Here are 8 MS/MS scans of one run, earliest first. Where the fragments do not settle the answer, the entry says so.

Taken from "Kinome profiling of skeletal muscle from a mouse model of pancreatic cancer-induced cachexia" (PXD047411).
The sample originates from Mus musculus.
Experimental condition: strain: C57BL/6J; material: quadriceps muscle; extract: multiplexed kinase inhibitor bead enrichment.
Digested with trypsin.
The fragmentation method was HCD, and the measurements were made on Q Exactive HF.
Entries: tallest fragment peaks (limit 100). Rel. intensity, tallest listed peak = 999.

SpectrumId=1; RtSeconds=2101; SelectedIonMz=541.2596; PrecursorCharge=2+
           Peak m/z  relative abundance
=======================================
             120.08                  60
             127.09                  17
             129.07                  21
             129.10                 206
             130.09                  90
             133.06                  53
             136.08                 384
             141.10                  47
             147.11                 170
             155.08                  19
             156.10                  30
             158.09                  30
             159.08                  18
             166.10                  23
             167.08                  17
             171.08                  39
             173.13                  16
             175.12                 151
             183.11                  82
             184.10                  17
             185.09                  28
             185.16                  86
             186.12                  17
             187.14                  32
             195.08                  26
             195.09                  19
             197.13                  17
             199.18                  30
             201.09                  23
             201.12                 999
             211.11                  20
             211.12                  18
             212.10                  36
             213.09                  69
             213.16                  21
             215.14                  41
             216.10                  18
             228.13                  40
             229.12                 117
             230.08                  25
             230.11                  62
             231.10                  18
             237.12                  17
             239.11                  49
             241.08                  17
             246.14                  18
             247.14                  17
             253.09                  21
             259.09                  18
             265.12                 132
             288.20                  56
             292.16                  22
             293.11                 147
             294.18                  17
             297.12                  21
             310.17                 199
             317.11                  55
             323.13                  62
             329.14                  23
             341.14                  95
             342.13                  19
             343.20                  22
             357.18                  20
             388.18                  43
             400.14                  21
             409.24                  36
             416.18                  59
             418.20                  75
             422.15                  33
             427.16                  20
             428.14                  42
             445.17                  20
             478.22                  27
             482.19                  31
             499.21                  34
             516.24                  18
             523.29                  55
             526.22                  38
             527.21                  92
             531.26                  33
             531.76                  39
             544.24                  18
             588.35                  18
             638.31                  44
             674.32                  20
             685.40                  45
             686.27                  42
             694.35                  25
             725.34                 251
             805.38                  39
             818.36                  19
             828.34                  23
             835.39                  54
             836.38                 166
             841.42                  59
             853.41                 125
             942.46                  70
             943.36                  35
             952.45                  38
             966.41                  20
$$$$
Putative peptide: DLQSDNVYK, 99%
Formula: C46H72N12O18; Matched intensity: 53%; Cleavages seen: 7 of 8
Explained peaks: 201.12 [a2], 136.08 [Y immonium], 725.34 [y6], 129.10 [y1-18], 310.17 [y2], 147.11 [y1], 836.38 [y7-17], 853.41 [y7], 229.12 [b2], 130.09 [y1-17], 418.20 [y7-18^2+], 416.18 [internal SDNV], 523.29 [y4], 317.11 [internal SDN], 835.39 [y7-18], 638.31 [y5], 409.24 [y3], 230.08 [internal DN], 329.14 [internal DNV], 292.16 [y2-18], 211.11 [b2-18], 445.17 [internal QSDN], 357.18 [b3], 216.10 [internal QS]

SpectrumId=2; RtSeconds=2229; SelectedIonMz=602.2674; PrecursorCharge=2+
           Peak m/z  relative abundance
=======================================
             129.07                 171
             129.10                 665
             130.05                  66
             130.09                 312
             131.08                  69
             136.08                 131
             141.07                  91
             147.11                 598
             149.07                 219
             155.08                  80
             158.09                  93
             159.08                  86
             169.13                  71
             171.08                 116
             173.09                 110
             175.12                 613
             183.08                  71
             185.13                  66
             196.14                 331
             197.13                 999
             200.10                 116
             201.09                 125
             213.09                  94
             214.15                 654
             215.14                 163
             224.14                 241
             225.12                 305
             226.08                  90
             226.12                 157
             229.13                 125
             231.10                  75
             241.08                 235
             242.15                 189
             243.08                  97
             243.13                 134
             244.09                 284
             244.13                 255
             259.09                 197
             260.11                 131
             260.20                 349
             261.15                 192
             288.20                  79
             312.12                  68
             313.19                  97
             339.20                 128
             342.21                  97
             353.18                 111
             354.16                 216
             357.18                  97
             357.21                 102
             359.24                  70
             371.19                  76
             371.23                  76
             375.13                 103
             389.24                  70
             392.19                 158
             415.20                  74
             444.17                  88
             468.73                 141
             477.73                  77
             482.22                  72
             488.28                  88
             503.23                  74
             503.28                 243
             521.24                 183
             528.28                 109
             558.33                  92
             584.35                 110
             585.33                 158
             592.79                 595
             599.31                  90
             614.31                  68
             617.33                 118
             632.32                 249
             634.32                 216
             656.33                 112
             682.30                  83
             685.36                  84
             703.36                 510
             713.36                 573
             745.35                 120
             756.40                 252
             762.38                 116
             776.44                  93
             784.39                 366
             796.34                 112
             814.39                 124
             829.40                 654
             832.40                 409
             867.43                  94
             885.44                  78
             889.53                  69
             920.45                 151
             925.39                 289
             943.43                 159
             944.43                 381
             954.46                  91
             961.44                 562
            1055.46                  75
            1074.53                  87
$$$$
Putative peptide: MQDPDEEALR, 90%
Formula: C48H78N14O20S; Matched intensity: 14%; Cleavages seen: 7 of 9
Explained peaks: 829.40 [y7], 175.12 [y1], 944.43 [y8], 260.11 [b2], 617.33 [y5], 375.13 [b3], 342.21 [y3-17], 243.08 [b2-17], 158.09 [y1-17], 599.31 [y5-18], 488.28 [y4], 288.20 [y2], 1055.46 [y9-17], 415.20 [y7^2+], 359.24 [y3]

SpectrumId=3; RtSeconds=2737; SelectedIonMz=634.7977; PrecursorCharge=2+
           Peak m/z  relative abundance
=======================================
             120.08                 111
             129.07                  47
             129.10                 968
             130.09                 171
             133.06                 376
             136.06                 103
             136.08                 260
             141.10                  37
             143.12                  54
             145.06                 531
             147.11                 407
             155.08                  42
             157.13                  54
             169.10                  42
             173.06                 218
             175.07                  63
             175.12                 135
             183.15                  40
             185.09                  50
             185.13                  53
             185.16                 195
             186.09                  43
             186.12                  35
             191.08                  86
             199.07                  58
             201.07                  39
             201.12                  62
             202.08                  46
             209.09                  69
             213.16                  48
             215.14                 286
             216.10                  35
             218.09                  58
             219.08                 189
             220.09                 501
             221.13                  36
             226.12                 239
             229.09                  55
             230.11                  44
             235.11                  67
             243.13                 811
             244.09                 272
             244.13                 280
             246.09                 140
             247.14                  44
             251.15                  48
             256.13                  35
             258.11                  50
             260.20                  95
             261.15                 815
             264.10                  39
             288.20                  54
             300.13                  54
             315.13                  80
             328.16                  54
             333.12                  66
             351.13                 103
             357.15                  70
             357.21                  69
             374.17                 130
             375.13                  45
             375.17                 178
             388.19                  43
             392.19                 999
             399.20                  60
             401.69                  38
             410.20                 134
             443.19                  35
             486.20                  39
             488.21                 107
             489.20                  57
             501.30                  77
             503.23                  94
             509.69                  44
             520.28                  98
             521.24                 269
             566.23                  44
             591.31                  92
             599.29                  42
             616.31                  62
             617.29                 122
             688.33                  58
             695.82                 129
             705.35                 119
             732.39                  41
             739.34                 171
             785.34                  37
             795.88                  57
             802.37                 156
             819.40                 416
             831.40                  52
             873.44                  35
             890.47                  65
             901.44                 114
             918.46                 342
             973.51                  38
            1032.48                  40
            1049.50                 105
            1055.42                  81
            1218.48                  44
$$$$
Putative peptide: KDLYANNVMSGG, 99%
Formula: C53H85N15O19S; Matched intensity: 29%; Cleavages seen: 9 of 11
Explained peaks: 220.09 [y3], 819.40 [b7], 133.06 [y2], 918.46 [b8], 244.13 [b2], 136.08 [Y immonium], 226.12 [b2-18], 375.17 [internal VMSG], 802.37 [b7-17], 410.20 [b7^2+], 705.35 [b6], 901.44 [b8-17], 1049.50 [b9], 351.13 [y4], 520.28 [b4], 591.31 [b5], 357.21 [b3], 333.12 [y4-18], 890.47 [a8], 399.20 [internal ANNV], 688.33 [b6-17], 300.13 [internal ANN], 328.16 [internal NNV], 202.08 [y3-18], 1032.48 [b9-17], 401.69 [b7-17^2+]

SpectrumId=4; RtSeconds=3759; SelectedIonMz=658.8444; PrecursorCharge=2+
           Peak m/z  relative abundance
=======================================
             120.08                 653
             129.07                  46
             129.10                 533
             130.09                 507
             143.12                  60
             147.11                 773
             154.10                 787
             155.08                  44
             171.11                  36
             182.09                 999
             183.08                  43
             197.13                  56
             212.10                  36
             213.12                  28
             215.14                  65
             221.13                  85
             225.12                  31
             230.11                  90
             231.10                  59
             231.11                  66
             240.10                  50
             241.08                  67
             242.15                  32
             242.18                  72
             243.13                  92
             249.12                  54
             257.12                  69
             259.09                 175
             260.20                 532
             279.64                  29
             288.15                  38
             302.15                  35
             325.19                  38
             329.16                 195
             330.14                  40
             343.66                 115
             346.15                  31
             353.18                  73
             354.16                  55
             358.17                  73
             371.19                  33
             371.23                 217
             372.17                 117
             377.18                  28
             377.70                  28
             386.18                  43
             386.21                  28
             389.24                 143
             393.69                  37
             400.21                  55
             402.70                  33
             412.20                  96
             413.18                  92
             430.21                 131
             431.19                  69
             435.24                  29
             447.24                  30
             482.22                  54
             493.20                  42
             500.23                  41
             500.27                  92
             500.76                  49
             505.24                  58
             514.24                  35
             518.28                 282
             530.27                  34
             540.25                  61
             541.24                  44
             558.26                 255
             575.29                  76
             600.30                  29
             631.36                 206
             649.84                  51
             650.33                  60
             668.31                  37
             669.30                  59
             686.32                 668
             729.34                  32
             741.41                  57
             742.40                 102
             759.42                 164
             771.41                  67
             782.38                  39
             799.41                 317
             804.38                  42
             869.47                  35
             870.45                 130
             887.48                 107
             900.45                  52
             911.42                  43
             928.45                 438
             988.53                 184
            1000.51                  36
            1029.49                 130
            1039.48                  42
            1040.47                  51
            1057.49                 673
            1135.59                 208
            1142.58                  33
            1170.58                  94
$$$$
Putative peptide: no confident match

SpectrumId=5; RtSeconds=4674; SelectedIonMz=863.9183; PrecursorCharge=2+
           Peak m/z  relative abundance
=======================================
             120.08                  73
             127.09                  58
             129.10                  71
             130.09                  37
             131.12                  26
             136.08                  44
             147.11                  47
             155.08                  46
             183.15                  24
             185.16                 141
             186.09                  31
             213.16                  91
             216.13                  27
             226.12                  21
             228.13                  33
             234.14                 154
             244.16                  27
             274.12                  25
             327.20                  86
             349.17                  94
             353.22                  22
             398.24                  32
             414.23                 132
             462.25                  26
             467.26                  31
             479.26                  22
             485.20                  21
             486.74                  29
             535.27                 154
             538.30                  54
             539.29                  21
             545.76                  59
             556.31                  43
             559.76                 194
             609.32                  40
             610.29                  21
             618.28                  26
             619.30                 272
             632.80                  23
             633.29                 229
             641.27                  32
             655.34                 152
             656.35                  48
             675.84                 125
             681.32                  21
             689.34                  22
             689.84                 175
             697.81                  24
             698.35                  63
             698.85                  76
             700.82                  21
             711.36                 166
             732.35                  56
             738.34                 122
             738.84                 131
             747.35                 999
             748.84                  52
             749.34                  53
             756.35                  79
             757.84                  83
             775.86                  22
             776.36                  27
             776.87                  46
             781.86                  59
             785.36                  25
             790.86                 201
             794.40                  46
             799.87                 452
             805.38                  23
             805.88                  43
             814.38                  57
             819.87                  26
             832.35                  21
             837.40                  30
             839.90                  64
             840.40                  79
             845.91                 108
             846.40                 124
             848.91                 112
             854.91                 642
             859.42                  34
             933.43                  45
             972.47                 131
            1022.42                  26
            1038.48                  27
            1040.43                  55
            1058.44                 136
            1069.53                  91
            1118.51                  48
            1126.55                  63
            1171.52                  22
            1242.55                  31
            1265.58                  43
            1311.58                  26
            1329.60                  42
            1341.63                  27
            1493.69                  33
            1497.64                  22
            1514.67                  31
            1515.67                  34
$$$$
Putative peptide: VLNASAIPEGQFIDSK with a calcium ion in place of two protons (+37.947 Da); the site is not settled, 90%
Explained peaks: 854.91 [precursor-18^2+], 234.14 [y2], 185.16 [a2], 1058.44 [y9], 349.17 [y3], 213.16 [b2], 327.20 [b3], 757.84 [y14^2+], 120.08 [F immonium], 129.10 [y1-18], 814.38 [y15^2+], 1040.43 [y9-18], 538.30 [b6-18], 749.34 [y14-18^2+ iso1], 748.84 [y14-18^2+], 1118.51 [b11], 147.11 [y1], 794.40 [y7], 933.43 [b9], 805.88 [y15-17^2+], 1265.58 [b12], 556.31 [b6], 1329.60 [y12], 609.32 [y5], 130.09 [y1-17], 1515.67 [y14 iso1], 1493.69 [b14], 398.24 [b4], 467.26 [b5-18], 1514.67 [y14], 1242.55 [y11], 216.13 [y2-18], 1311.58 [y12-18], 462.25 [y4], 805.38 [y15-18^2+], 1497.64 [y14-17], 1171.52 [y10], 700.82 [y13^2+], 539.29 [b6-17]

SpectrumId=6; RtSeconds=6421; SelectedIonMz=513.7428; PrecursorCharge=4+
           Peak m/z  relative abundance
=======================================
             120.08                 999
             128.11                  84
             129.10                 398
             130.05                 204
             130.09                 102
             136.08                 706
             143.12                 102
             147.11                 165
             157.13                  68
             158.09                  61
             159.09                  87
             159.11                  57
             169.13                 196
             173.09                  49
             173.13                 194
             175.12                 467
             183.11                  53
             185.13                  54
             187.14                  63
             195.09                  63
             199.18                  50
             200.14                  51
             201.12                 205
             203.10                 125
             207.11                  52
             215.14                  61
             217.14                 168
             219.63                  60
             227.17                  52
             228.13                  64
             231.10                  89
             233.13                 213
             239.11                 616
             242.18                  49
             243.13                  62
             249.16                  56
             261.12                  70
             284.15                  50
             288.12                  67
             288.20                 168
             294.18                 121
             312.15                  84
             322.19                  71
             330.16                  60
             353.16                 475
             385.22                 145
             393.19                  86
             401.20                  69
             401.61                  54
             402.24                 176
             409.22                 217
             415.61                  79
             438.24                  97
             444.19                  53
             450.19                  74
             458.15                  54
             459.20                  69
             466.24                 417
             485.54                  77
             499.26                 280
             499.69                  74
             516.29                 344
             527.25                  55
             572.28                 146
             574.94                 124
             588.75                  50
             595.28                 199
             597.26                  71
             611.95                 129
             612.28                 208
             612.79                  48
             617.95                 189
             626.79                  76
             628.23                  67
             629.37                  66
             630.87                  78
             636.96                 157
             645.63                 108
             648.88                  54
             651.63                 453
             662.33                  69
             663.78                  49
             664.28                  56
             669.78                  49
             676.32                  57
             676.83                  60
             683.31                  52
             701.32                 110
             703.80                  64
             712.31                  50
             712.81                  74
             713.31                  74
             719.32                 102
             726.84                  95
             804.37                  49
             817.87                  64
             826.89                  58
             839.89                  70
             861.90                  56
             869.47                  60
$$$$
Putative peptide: VTEATITGLIQGEEYSFR and a calcium ion in place of two protons (+37.947 Da), position not fixed by the fragments, 90%
Explained peaks: 120.08 [F immonium], 136.08 [Y immonium], 175.12 [y1], 409.22 [y3], 201.12 [b2], 173.13 [a2], 572.28 [y4], 701.32 [y5], 719.32 [y12^2+], 312.15 [b3-18], 322.19 [y2], 401.20 [b4], 817.87 [y14-17^2+], 158.09 [y1-17], 330.16 [b3], 861.90 [y15^2+], 183.11 [b2-18], 683.31 [y5-18]

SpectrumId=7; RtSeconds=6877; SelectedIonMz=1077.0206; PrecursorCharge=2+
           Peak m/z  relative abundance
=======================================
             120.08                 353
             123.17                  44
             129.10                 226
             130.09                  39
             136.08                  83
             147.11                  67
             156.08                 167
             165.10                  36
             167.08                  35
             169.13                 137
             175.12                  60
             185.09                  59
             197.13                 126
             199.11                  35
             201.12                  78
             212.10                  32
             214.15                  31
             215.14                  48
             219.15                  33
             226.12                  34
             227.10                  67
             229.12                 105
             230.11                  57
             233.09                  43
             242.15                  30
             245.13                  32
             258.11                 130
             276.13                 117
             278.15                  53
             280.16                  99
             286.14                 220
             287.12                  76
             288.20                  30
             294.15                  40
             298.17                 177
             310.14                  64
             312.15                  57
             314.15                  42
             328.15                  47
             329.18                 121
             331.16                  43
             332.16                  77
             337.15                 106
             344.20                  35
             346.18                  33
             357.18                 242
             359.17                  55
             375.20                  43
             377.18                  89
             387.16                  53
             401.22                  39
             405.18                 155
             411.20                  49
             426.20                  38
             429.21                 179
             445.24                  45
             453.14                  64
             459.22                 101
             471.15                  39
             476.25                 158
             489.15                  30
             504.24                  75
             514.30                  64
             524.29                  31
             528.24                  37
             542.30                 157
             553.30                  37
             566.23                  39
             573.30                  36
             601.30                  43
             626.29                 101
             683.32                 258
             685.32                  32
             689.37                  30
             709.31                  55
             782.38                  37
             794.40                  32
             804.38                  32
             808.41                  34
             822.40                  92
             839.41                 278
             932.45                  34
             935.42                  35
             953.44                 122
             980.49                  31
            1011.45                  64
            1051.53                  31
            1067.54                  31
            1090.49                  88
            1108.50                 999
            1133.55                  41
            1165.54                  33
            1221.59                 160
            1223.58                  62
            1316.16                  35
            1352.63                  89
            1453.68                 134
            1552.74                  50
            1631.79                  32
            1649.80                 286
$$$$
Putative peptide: VEGAFPVTMLPGDGVGPELMH, 99%
Formula: C96H149N23O29S2; Matched intensity: 66%; Cleavages seen: 16 of 20
Explained peaks: 1108.50 [y11], 120.08 [F immonium], 1649.80 [y16], 839.41 [y8], 683.32 [y6], 357.18 [b4], 286.14 [b3], 429.21 [internal PVTM], 298.17 [internal PVT], 156.08 [y1], 1221.59 [y12], 476.25 [a5], 542.30 [internal PVTML], 405.18 [internal EGAF], 169.13 [internal PV-28], 1453.68 [y14], 258.11 [internal EGA], 197.13 [internal PV], 329.18 [a4], 276.13 [internal GAF], 229.12 [b2], 626.29 [y5], 280.16 [internal PVT-18], 1352.63 [y13], 1090.49 [y11-18], 201.12 [a2], 287.12 [y2], 504.24 [b5], 227.10 [internal PE], 1011.45 [y10], 1552.74 [y15], 445.24 [internal FPVT], 601.30 [b6], 233.09 [internal TM], 426.20 [internal PGDGV], 782.38 [y7], 573.30 [a6], 344.20 [internal FPV], 199.11 [internal PE-28], 932.45 [b9], 346.18 [internal TML], 245.13 [internal FP], 1631.79 [y16-18]

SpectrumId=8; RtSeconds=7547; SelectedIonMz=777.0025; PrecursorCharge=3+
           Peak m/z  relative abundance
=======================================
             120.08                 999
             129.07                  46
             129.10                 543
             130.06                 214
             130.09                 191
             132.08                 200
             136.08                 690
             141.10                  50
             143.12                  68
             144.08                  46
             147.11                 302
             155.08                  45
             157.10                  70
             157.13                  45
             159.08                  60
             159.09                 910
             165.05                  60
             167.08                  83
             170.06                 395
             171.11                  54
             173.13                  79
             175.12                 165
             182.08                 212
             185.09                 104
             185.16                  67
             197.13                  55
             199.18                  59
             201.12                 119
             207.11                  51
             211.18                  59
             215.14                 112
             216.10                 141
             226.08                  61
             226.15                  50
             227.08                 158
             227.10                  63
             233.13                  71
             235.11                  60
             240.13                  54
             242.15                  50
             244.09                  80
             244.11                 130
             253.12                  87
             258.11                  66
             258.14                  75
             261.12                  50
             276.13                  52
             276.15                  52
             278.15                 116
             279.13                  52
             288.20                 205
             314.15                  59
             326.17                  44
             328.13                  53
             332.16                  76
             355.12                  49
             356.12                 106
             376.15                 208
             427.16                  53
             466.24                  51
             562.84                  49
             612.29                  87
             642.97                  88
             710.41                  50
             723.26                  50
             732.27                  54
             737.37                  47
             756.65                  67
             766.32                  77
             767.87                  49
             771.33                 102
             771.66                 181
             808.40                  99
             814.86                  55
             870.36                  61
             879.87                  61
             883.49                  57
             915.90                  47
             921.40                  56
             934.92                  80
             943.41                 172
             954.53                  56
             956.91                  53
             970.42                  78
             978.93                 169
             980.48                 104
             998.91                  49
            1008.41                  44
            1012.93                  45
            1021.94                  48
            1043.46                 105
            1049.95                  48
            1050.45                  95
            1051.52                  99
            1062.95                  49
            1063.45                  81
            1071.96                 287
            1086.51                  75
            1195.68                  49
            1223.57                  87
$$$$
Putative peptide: WGEAGAEYVVESTGVFTTMEK, carrying a calcium ion in place of two protons (+37.947 Da) at an undetermined site, 40%; else other, 60%
Explained peaks: 120.08 [F immonium], 159.09 [W immonium], 136.08 [Y immonium], 129.10 [y1-18], 147.11 [y1], 1071.96 [y20^2+], 130.09 [y1-17], 771.66 [precursor-17^3+ iso1], 943.41 [y17^2+], 978.93 [y18^2+], 244.11 [b2], 1043.46 [y19^2+], 771.33 [precursor-17^3+], 1063.45 [y20-17^2+], 970.42 [y18-17^2+], 258.14 [y2-18], 258.11 [internal GEA], 814.86 [y14^2+], 276.15 [y2], 1062.95 [y20-18^2+]